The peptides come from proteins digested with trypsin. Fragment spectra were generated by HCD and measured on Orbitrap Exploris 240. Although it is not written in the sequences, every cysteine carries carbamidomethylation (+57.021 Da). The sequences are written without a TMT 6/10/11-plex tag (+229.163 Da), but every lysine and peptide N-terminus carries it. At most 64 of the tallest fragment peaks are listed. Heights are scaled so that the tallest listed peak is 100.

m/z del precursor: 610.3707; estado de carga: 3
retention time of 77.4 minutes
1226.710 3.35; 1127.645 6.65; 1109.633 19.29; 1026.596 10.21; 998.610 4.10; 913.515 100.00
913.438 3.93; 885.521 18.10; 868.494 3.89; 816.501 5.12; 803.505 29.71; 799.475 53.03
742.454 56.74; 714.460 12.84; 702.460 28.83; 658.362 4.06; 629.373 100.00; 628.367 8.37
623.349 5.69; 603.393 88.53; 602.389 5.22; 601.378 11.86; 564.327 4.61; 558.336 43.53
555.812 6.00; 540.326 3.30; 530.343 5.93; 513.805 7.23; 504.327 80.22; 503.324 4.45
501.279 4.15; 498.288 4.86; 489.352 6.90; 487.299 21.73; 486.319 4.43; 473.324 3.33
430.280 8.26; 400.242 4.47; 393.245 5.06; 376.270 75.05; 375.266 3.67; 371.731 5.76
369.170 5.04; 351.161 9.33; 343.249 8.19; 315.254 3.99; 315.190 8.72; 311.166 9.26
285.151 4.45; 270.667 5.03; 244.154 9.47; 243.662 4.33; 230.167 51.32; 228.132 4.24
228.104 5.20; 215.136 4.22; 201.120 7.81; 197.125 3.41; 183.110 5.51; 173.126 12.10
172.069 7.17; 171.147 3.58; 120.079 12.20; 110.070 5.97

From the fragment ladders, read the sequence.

Charge 3+ and m/z 610.3707 put the neutral mass of the precursor at 1828.090 Da.

y ladder from the C-terminus, baseline water + proton = 19.018:
y1 376.270: +357.252 = K(+229.16)
y2 504.327: +128.057 = Q
y3 603.393: +99.066 = V
y4 702.460: +99.067 = V
y5 803.505: +101.045 = T
Step from the last y ion to MH+: 1025.59 = an open gap

Starting from a proton (1.007), the b series reads from the N-terminus:
b1 343.249: +342.242 = L/I with the terminal +229.16
b2 430.280: +87.031 = S
b3 558.336: +128.056 = Q
b4 629.373: +71.037 = A
b5 742.454: +113.081 = L/I
b6 799.475: +57.021 = G
b7 913.515: +114.040 = N
b8 1026.596: +113.081 = L/I
b9 1127.645: +101.049 = T
b10 1226.710: +99.065 = V
MH+ - H2O - last b ion: 584.38 = an open gap

Sequence matched: LSQALGNITVVQK (theoretical mass 1828.119 Da). The masses do not tell L from I, so that choice is not read from the ladders.

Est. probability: 0.99
Peaks accounted for: 376.27 (y1+), 504.33 (y2+), 603.39 (y3+), 702.46 (y4+), 803.51 (y5+), 343.25 (b1+), 430.28 (b2+), 558.34 (b3+), 629.37 (b4+), 742.45 (b5+), 799.48 (b6+), 913.52 (b7+), 1026.60 (b8+), 1127.65 (b9+), 1226.71 (b10+), 486.32 (y2-H2O+), 487.30 (y2-NH3+), 244.15 (y2-NH3++), 540.33 (b3-H2O+), 1109.63 (b9-H2O+), 315.25 (a1+), 530.34 (a3+), 601.38 (a4+), 714.46 (a5+), 885.52 (a7+), 998.61 (a8+), 172.07 (internal GN), 173.13 (internal TV-CO), 183.11 (internal TV-H2O), 197.13 (internal IT-H2O), 201.12 (internal TV), 215.14 (internal IT), 228.13 (internal NI), 285.15 (internal LGN), 230.17 (whole tag)